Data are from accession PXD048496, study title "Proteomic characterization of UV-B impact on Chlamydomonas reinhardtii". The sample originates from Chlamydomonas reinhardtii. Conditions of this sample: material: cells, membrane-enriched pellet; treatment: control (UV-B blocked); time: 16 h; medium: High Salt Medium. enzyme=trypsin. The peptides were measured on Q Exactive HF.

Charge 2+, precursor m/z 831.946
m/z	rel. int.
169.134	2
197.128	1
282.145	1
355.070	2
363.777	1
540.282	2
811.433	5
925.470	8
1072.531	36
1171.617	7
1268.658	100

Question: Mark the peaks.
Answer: internal PV-28 (169.134) | internal PV (197.128) | b3 (282.145) | y4 (540.282) | y7 (811.433) | y8 (925.470) | y9 (1072.531) | y10 (1171.617) | y11 (1268.658)

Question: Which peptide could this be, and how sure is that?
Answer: (pyro)-QVALPVFNSLATTYR
Reliability: 99%
Also possible: none close

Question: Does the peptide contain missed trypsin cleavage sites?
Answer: No.